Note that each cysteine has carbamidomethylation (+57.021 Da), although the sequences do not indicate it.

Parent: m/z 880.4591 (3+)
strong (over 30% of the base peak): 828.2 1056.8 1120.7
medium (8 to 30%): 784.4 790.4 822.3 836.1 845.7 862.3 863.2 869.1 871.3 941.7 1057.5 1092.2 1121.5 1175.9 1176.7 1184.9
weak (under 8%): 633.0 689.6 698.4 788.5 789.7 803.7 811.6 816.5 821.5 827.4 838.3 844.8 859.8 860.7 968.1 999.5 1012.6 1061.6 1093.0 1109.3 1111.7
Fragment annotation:
y7: 821.5
y12++: 633.0
y13++ +L: 689.6
y17++: 941.7
y19++ +N(+0.98)D: 1056.8
y20++ +A: 1092.2
y21++ +G: 1120.7
y22++ +Q: 1184.9
y22+++: 790.4
y23+++ +L: 828.2
ID: SALQGAN(+0.98)DYIDILGDGTIHPVDLIK - moderate
Precursor neutral mass: 2638.355 Da

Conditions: Sample source (organism): Magallana gigas. Recorded for this sample: material: gill mitochondria; extract: phosphoprotein-enriched mitochondrial proteins. Proteolytic enzyme: trypsin. For these spectra the fragmentation method was CID. Fragments were measured at unit resolution, so match them within 0.5 m/z.